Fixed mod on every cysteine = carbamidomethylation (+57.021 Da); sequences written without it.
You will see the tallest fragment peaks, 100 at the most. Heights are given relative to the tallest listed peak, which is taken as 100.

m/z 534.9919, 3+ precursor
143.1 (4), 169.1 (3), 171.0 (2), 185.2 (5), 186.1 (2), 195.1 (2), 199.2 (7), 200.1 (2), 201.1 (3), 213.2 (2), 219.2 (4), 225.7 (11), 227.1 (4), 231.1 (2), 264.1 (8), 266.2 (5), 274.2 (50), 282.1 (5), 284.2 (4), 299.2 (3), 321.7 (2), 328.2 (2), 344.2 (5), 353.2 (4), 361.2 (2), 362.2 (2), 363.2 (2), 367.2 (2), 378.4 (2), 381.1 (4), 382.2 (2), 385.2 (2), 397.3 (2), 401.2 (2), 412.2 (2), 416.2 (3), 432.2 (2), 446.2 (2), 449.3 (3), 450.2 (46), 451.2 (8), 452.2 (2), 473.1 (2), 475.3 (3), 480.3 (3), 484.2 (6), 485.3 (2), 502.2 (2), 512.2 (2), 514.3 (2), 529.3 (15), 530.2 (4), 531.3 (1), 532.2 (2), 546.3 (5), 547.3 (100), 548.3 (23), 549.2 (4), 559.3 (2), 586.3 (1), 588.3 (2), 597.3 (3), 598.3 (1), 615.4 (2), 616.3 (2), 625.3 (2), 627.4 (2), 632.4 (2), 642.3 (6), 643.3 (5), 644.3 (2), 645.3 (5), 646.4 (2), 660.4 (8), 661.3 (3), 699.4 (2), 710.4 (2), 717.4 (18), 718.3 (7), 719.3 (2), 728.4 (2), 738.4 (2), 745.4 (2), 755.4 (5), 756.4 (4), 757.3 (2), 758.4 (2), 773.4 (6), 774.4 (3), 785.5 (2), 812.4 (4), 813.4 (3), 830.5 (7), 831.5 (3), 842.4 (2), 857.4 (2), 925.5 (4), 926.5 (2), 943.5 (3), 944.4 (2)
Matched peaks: 185.2 y1, 199.2 a2, 225.7 y4++, 227.1 b2, 264.1 y2-H2O, 266.2 b3-H2O, 274.2 y5++, 282.1 y2, 284.2 b3, 353.2 y3, 432.2 y4-H2O, 450.2 y4, 451.2 y4 isotope, 547.3 y5, 548.3 y5 isotope, 717.4 y7, 718.3 y7 isotope, 755.4 b7-H2O, 773.4 b7, 774.4 b7 isotope, 830.5 y8, 831.5 y8 isotope
Likeliest peptide: LLGQFTLIGIPPAPR(+10.01), probability 99%
Mods: a heavy SILAC label on R15; Formula: C70[13C]6H125N15[15N]4O18; Theoretical neutral mass: 1601.9533 Da; Bond coverage: 9 of 14; Species: Homo sapiens

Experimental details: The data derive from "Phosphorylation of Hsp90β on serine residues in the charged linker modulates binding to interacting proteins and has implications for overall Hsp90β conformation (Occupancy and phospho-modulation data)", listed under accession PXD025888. Species: Homo sapiens. Mass spectrometer: Orbitrap Fusion. Low-resolution MS/MS; allow 0.5 m/z on fragment masses.